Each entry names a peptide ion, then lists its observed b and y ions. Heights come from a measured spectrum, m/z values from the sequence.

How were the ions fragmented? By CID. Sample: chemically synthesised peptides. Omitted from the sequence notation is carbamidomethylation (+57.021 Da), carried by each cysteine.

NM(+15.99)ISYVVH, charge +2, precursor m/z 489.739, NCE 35
156.077,80(y1)  255.145,80(y2)
262.086,720(b2)  354.214,160(y3)
359.200,20(y6++)  375.170,320(b3)
432.718,200(y7++)  462.202,100(b4)
517.277,230(y4)  604.309,780(y5)
717.393,1000(y6)  724.333,30(b6)
823.402,40(b7)

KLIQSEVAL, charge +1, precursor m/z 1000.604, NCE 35
355.270,40(b3)  483.329,40(b4)
570.361,30(b5)  646.341,40(y6)
699.404,200(b6)  759.425,30(y7)
798.472,980(b7)  869.509,1000(b8)

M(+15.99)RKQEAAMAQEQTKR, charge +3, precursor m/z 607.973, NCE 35
380.692,38(b6++)  395.214,38(y6++)
416.211,115(b7++)  430.733,115(y7++)
432.239,38(b3)  481.731,77(b8++)
496.253,115(y8++)  517.250,77(b9++)
532.320,77(y4)  560.297,77(b4)
567.290,231(y10++)  581.279,1000(b10++)
661.363,308(y5)  695.841,77(y12++)
709.829,38(b12++)  760.377,154(b6)
789.421,423(y6)  824.401,192(b14++)
831.414,154(b7)  860.458,346(y7)
962.455,77(b8)  991.499,115(y8)
1033.492,38(b9)  1062.536,77(y9)

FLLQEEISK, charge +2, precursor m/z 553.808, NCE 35
234.145,80(y2)  261.160,310(b2)
347.229,30(y3)  374.244,70(b3)
423.732,180(y7++)  476.271,60(y4)
502.302,50(b4)  605.314,190(y5)
631.345,20(b5)  733.373,350(y6)
760.388,20(b6)  846.457,1000(y7)
873.472,50(b7)  959.541,40(y8)
960.504,40(b8)

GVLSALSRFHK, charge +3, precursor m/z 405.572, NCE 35
157.097,60(b2)  270.181,20(b3)
394.232,10(y6++)  429.751,30(y7++)
473.267,140(y8++)  529.809,1000(y9++)

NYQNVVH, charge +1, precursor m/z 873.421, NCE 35
255.145,40(y2)  278.114,20(b2)
354.214,40(y3)  406.172,90(b3)
468.257,90(y4)  520.215,170(b4)
596.315,100(y5)  619.283,1000(b5)
718.352,460(b6)  759.378,90(y6)

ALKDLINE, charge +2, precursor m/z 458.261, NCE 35
148.060,140(y1)  185.128,160(b2)
262.103,700(y2)  313.223,40(b3)
375.187,170(y3)  384.734,70(b7++)
422.742,40(y7++)  428.250,50(b4)
488.271,10(y4)  541.334,200(b5)
603.298,130(y5)  654.419,1000(b6)
731.393,540(y6)  768.461,390(b7)

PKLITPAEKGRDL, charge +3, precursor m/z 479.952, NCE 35
226.155,160(b2)  247.129,10(y2)
277.189,10(b5++)  294.677,40(y5++)
325.715,20(b6++)  339.239,60(b3)
359.198,30(y6++)  361.234,10(b7++)
394.717,30(y7++)  403.230,70(y3)
425.755,50(b8++)  443.243,280(y8++)
452.323,100(b4)  460.251,190(y4)
493.767,150(y9++)  518.313,10(b10++)
550.309,340(y10++)  553.371,40(b5)
588.346,50(y5)  596.364,60(b11++)
606.851,1000(y11++)  653.878,100(b12++)
670.898,290(y12++)  717.389,40(y6)
721.461,10(b7)  788.426,20(y7)
850.503,20(b8)  885.479,60(y8)
986.527,20(y9)

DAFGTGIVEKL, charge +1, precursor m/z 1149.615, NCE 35
389.239,40(y3)  391.161,20(b4)
488.308,280(y4)  492.209,30(b5)
549.230,110(b6)  601.392,90(y5)
658.413,210(y6)  662.314,310(b7)
759.461,170(y7)  761.383,310(b8)
816.483,380(y8)  890.425,280(b9)
963.551,400(y9)  1018.520,170(b10)
1034.588,1000(y10)